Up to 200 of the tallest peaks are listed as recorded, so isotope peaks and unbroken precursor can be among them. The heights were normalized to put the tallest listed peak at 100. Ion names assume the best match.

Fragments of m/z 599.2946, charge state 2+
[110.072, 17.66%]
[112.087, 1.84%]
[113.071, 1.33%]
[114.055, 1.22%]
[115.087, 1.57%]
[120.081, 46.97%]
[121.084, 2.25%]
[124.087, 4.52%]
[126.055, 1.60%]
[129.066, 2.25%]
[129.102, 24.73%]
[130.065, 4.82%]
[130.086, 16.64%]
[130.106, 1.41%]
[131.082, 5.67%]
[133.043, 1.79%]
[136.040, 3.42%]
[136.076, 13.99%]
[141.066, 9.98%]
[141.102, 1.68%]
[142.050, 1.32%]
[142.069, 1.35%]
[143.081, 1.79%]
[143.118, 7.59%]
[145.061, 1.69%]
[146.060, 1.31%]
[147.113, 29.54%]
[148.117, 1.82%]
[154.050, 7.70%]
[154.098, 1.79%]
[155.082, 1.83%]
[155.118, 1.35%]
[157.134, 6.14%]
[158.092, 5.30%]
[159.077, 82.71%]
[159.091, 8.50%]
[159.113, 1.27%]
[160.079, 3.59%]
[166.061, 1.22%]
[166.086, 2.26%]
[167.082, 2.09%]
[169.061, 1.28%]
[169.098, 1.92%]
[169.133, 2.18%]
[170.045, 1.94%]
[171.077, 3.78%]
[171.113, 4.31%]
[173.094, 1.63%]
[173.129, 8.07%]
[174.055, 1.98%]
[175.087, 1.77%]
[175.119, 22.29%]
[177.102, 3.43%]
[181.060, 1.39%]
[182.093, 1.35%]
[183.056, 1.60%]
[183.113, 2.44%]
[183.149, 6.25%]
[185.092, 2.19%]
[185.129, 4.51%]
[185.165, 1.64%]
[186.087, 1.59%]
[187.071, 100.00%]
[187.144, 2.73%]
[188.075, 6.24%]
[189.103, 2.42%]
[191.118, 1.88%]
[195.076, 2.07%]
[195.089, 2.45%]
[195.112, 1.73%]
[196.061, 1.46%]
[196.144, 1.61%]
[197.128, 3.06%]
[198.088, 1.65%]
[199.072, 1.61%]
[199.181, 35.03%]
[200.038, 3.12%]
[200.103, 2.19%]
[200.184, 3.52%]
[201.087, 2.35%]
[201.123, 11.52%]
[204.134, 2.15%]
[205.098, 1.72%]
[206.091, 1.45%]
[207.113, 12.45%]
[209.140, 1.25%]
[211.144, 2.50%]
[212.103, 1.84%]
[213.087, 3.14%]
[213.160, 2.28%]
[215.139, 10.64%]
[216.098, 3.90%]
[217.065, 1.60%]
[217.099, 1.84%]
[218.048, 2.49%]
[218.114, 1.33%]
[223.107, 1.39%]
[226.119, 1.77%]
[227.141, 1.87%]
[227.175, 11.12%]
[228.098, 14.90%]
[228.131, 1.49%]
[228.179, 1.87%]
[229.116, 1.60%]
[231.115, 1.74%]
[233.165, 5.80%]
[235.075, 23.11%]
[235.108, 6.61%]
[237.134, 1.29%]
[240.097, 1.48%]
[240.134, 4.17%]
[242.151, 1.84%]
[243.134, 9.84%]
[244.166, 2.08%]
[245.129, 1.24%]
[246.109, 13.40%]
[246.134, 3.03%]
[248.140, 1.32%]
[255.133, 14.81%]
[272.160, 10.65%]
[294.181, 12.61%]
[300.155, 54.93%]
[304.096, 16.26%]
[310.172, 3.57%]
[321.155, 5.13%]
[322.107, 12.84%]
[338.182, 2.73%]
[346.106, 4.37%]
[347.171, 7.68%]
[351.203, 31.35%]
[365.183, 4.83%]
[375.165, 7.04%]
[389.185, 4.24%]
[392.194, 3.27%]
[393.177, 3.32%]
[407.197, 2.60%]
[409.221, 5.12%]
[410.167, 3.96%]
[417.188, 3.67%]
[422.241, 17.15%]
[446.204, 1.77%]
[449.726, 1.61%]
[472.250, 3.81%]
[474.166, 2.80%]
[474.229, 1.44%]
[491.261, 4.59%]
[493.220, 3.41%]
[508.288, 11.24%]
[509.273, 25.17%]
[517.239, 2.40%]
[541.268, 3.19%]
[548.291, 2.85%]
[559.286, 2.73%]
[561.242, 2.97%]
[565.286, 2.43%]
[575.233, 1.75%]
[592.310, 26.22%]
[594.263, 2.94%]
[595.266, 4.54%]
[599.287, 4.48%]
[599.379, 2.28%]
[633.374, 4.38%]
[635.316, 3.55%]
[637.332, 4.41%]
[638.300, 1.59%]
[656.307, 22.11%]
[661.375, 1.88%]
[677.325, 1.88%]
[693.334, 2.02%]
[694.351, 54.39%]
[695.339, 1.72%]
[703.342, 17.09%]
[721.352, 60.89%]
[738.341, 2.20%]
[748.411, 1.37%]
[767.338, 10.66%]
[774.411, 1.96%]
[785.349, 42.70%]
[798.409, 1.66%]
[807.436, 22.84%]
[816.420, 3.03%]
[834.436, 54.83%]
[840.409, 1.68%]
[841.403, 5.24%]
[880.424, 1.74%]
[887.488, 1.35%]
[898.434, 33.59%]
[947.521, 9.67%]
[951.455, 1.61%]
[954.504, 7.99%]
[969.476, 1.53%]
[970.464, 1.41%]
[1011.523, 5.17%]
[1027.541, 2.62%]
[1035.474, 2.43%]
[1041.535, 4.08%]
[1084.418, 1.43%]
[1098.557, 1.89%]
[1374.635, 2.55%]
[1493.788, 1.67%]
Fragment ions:
mz,ion
120.081,immonium F
121.084,immonium F iso1
129.066,int. AG
129.102,y1-H2O+
130.086,y1-NH3+
130.106,y1-H2O+ iso1
147.113,y1+
148.117,y1+ iso1
157.134,int. AL-CO
159.077,a2+
160.079,a2+ iso1
169.061,b2-H2O+
177.102,int. GF-CO
185.129,int. AL
187.071,b2+
188.075,b2+ iso1
198.088,int. SAG-H2O
199.181,int. LL-CO
200.184,int. LL-CO iso1
205.098,int. GF
215.139,int. LE-CO
216.098,int. SAG
217.065,int. M(+15.99)S-H2O
227.175,int. LL
228.179,int. LL iso1
235.075,int. M(+15.99)S
243.134,int. LE
246.134,y5-H2O++
272.160,a3+
294.181,y2+
300.155,b3+
351.203,y3+
393.177,y7++
422.241,y4+
491.261,y5-H2O+
509.273,y5+
592.310,y6-CH4SO+
638.300,y6-H2O+
656.307,y6+
721.352,y7-CH4SO+
767.338,y7-H2O+
785.349,y7+
834.436,y8-CH4SO+
840.409,b9-CH4SO+
880.424,y8-H2O+
898.434,y8+
947.521,y9-CH4SO+
1011.523,y9+
Match: DALLEM(+15.99)SAGFK - confident
Precursor error: -0.1 ppm
Matched intensity: 57%
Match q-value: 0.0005
Measured neutral mass: 1196.575 Da

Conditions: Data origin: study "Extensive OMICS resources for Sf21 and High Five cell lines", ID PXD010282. The study's record names Spodoptera frugiperda and Trichoplusia ni. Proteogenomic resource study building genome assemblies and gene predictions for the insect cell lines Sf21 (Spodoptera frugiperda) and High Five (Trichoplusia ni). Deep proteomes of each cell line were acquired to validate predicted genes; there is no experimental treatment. Sample conditions: strain: Sf21; material: cells; extract: tryptic peptides, high pH reversed-phase prefractionated; method: MaxQuant Andromeda peak list, HCD FTMS. Digestion of the proteins employed trypsin. Processing: isotope clusters collapsed and converted to charge 1; other peaks left as measured.